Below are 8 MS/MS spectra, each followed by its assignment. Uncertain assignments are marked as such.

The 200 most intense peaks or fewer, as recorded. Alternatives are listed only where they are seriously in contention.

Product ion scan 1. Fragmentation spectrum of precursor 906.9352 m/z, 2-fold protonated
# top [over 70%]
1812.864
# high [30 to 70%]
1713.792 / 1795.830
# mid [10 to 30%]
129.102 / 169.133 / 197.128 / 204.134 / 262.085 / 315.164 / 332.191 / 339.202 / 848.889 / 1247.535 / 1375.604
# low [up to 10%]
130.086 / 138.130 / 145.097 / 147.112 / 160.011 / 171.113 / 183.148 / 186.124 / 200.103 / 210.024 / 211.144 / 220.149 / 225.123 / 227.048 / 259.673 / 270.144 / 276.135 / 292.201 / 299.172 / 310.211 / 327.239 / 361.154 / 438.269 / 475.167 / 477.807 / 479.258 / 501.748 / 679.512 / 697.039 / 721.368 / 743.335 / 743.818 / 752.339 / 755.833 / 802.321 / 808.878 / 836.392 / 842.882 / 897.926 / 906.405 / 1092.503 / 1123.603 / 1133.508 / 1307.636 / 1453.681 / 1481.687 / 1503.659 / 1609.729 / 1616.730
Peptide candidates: {"VPLQQNFQDNQFQGK with a sodium ion in place of a proton (+21.982 Da); the site is not settled": "fairly confident, 90%"}
Source protein: Neutrophil gelatinase-associated lipocalin (LCN2, P80188)
Location: 36-50
Organism: Homo sapiens
Annotated peaks: 147.112 -> y1, 204.134 -> y2, 332.191 -> y3, 479.258 -> y4, 721.368 -> y6, 1133.508 -> y9, 1247.535 -> y10, 1375.604 -> y11, 1503.659 -> y12, 752.339 -> y12^2, 1616.730 -> y13, 808.878 -> y13^2, 1713.792 -> y14, 197.128 -> b2, 310.211 -> b3, 438.269 -> b4, 1092.503 -> b9, 1481.687 -> b12, 1609.729 -> b13, 129.102 -> y1-H2O, 130.086 -> y1-NH3, 186.124 -> y2-H2O, 315.164 -> y3-NH3, 743.335 -> y12-H2O^2, 743.818 -> y12-NH3^2, 848.889 -> y14-NH3^2, 292.201 -> b3-H2O, 169.133 -> a2, 1453.681 -> a12, 897.926 -> prec-H2O^2, 1812.864 -> prec, 183.148 -> PL-CO internal, 211.144 -> PL internal, 276.135 -> FQ internal, 339.202 -> PLQ internal

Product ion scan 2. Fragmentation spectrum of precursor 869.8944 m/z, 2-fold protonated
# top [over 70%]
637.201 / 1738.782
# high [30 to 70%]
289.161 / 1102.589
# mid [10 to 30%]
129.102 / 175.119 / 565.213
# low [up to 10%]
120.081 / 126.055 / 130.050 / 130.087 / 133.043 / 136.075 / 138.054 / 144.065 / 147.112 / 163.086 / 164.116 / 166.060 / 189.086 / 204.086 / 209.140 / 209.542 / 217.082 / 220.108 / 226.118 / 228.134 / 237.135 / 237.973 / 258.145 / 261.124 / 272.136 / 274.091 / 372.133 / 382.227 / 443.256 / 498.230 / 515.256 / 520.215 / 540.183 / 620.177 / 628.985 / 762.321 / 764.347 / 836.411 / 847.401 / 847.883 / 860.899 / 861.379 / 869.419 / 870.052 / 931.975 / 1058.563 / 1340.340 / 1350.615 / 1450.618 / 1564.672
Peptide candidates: {"NPC[Carbamidomethyl]QDPYILTPENR with a sodium ion in place of a proton (+21.982 Da) (unlocalised)": "tentative, 40%", "something else": "tentative, 60%"}
Annotated peaks: 175.119 -> y1, 289.161 -> y2, 515.256 -> y4, 1102.589 -> y9, 764.347 -> y12^2, 372.133 -> b3, 637.201 -> b5, 1450.618 -> b12, 1564.672 -> b13, 272.136 -> y2-NH3, 498.230 -> y4-NH3, 620.177 -> b5-NH3, 861.379 -> prec-NH3^2, 1738.782 -> prec, 261.124 -> PY internal, 133.043 -> immonium C(cam), 136.075 -> immonium Y

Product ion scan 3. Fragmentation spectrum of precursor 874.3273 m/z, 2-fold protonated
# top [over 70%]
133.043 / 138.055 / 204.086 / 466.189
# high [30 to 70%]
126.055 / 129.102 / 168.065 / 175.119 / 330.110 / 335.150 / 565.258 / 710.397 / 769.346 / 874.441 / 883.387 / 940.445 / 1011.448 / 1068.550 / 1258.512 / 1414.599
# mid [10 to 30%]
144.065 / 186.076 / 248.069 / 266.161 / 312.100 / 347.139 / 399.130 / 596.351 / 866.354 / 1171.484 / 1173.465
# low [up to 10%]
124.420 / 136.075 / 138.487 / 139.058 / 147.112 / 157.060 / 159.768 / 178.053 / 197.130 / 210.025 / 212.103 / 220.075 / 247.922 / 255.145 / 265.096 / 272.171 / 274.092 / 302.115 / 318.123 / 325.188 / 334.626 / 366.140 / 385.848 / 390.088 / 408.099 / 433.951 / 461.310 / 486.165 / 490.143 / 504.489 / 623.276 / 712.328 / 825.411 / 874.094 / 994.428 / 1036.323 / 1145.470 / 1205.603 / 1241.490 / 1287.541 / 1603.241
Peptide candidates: no reliable match

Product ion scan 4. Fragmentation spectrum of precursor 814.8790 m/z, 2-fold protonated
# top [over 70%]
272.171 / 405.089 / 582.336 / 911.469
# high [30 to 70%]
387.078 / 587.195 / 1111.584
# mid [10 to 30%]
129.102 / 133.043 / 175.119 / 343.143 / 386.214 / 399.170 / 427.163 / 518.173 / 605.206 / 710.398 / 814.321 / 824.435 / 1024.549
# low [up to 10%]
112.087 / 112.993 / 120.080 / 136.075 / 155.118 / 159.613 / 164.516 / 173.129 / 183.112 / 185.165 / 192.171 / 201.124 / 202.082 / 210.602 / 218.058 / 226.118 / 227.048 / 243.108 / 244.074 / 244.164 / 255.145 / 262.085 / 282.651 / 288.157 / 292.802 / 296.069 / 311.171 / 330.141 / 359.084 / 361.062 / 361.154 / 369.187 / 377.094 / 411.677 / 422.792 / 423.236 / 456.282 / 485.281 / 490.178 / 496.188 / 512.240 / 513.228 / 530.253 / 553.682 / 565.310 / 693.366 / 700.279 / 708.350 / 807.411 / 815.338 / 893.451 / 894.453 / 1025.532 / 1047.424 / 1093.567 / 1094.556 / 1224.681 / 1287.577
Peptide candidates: no confident match

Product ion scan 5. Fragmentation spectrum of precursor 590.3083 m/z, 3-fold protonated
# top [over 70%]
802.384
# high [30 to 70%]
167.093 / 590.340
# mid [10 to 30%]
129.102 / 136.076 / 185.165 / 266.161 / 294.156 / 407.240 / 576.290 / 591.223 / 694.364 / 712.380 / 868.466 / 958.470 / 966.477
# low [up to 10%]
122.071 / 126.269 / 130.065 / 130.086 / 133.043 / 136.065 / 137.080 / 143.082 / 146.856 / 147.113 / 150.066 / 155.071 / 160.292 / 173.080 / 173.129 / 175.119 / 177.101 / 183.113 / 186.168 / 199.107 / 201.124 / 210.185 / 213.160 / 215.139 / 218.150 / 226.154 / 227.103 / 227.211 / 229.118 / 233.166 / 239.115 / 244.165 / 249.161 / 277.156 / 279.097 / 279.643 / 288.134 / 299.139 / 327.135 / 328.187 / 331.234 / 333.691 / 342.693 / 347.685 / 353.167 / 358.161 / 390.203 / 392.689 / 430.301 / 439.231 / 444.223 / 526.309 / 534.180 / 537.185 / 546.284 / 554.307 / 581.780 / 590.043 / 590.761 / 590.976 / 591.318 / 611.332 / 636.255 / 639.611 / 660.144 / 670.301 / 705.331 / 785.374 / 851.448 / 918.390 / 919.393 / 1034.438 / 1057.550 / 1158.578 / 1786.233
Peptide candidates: {"[Carbamidomethyl]-HVLFGTVGVPEHTYR": "tentative, 50%", "H[Carbamidomethyl]VLFGTVGVPEHTYR": "doubtful, 25%", "something else": "doubtful, 25%"}
Annotated peaks (best match): 175.119 -> y1, 439.231 -> y3, 576.290 -> y4, 705.331 -> y5, 353.167 -> y5^2, 802.384 -> y6, 958.470 -> y8, 1057.550 -> y9, 1158.578 -> y10, 294.156 -> b2, 407.240 -> b3, 554.307 -> b4, 611.332 -> b5, 712.380 -> b6, 868.466 -> b8, 279.643 -> y4-H2O^2, 392.689 -> y6-H2O^2, 694.364 -> b6-H2O, 347.685 -> b6-H2O^2, 167.093 -> a1, 266.161 -> a2, 526.309 -> a4, 173.129 -> TV-CO internal, 183.113 -> TV-H2O internal, 185.165 -> VL-CO internal, 199.107 -> PE-CO internal, 201.124 -> TV internal, 213.160 -> VL internal, 227.103 -> PE internal, 239.115 -> HT internal, 136.076 -> immonium Y, 137.080 -> immonium Y M+1, 186.168 -> VL-CO internal M+1

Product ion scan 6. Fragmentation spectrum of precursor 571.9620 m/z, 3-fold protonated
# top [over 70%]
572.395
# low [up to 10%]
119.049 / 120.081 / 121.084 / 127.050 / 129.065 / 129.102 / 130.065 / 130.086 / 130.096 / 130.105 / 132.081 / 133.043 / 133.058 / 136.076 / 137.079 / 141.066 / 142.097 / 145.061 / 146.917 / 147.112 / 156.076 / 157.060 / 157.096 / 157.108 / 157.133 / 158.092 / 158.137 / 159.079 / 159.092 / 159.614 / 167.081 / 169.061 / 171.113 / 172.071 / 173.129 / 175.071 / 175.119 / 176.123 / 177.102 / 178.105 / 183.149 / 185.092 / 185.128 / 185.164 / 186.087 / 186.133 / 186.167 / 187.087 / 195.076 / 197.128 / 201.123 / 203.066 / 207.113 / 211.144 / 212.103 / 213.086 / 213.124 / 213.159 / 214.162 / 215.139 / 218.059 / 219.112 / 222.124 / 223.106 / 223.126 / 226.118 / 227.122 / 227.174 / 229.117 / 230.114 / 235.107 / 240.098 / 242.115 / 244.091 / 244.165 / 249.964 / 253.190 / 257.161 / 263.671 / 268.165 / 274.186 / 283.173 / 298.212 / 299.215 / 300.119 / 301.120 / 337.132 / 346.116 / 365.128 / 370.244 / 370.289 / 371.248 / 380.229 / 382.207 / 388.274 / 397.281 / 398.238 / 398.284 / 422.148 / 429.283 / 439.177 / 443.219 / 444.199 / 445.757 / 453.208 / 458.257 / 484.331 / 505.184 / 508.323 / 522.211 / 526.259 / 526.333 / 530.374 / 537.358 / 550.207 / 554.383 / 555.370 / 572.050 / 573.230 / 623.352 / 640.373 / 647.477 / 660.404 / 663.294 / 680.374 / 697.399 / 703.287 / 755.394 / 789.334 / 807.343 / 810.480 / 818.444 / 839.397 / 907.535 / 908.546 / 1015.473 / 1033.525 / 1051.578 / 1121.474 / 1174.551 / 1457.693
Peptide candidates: {"[Carbamidomethyl]-FC[Carbamidomethyl]GQLGSPLGNPPGKK": "fairly confident, 90%"}
Modified residues: carbamidomethylation on the N-terminus and carbamidomethylation on C2
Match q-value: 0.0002
Source protein: Complement C1r subcomponent (C1R, P00736)
Location: 88-103
Organism: Homo sapiens
Annotated peaks: 147.112 -> y1, 429.283 -> y4, 526.333 -> y5, 263.671 -> y5^2, 640.373 -> y6, 697.399 -> y7, 810.480 -> y8, 907.535 -> y9, 1051.578 -> y11, 755.394 -> y15^2, 365.128 -> b2, 422.148 -> b3, 550.207 -> b4, 663.294 -> b5, 807.343 -> b7, 129.102 -> y1-H2O, 130.086 -> y1-NH3, 623.352 -> y6-NH3, 680.374 -> y7-NH3, 445.757 -> y9-NH3^2, 703.287 -> b6-NH3, 789.334 -> b7-H2O, 177.102 -> a1, 337.132 -> a2, 522.211 -> a4, 242.115 -> GSP internal, 268.165 -> PLG internal, 346.116 -> C[Carbamidomethyl]GQ internal, 380.229 -> PPGK internal, 382.207 -> PLGN internal, 120.081 -> immonium F, 133.043 -> immonium C(cam), 121.084 -> immonium F M+1, 178.105 -> a1 M+1, 908.546 -> y9 M+1

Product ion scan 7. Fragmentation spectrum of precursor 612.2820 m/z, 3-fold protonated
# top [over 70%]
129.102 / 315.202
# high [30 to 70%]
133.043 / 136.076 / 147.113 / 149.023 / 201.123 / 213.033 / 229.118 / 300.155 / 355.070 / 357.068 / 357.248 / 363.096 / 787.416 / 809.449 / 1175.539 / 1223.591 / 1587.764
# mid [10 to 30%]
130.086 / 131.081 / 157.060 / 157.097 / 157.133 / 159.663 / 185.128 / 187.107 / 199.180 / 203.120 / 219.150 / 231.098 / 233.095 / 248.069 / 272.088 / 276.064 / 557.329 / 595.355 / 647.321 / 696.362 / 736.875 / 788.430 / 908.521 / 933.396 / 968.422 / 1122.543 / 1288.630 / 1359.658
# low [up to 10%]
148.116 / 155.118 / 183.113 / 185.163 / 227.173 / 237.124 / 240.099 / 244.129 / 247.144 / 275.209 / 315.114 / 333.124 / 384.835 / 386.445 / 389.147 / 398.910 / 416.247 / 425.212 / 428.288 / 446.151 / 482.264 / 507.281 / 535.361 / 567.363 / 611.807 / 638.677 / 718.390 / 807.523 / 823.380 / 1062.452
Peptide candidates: {"SC[Carbamidomethyl]DLALLETYC[Carbamidomethyl]ATPAK, carrying a sodium ion in place of a proton (+21.982 Da) at an undetermined site": "fairly confident, 90%"}
Source protein: Insulin-like growth factor 2 (IGF2, P01344)
Location: 74-89
Organism: Homo sapiens
Annotated peaks: 147.113 -> y1, 315.202 -> y3, 416.247 -> y4, 647.321 -> y6, 1062.452 -> y9, 1175.539 -> y10, 1288.630 -> y11, 1359.658 -> y12, 736.875 -> y13^2, 1587.764 -> y14, 248.069 -> b2, 363.096 -> b3, 129.102 -> y1-H2O, 130.086 -> y1-NH3, 201.123 -> y2-NH3, 300.155 -> DLA internal, 315.114 -> C[Carbamidomethyl]AT-H2O internal, 333.124 -> C[Carbamidomethyl]AT internal, 389.147 -> C[Carbamidomethyl]DL internal, 133.043 -> immonium C(cam), 136.076 -> immonium Y, 148.116 -> y1 M+1

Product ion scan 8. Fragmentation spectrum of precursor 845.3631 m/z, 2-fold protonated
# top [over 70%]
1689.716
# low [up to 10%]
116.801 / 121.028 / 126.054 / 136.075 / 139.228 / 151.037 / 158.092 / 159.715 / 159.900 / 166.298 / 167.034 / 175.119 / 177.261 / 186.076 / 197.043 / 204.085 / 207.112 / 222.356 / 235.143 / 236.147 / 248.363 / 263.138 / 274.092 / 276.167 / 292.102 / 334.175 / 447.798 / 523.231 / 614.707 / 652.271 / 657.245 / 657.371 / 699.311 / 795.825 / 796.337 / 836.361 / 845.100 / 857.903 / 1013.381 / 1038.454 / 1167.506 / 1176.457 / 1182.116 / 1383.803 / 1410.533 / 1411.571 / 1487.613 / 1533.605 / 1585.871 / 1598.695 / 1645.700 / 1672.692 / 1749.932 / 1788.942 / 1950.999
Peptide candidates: {"VYAYYNLEESC[Carbamidomethyl]TR and a sodium ion in place of a proton (+21.982 Da), position not fixed by the fragments": "tentative, 40%", "something else": "tentative, 60%"}
Annotated peaks: 175.119 -> y1, 276.167 -> y2, 523.231 -> y4, 652.271 -> y5, 795.825 -> y12^2, 263.138 -> b2, 334.175 -> b3, 1038.454 -> b8, 1167.506 -> b9, 158.092 -> y1-NH3, 1013.381 -> y8-NH3, 1176.457 -> y9-NH3, 1410.533 -> y11-NH3, 235.143 -> a2, 836.361 -> prec-H2O^2, 1689.716 -> prec, 136.075 -> immonium Y, 236.147 -> a2 M+1

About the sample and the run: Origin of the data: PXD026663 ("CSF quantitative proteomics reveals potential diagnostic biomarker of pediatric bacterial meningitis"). The sample originates from Homo sapiens. Label-free proteomics of cerebrospinal fluid from children with bacterial meningitis, viral meningitis and non-infected hospital controls. The aim is to find proteins that distinguish bacterial meningitis from the other groups as diagnostic biomarkers. enzyme=trypsin. Spectrometer: Q Exactive. Where isotope peaks gave a fragment's charge, it was converted to its singly charged m/z.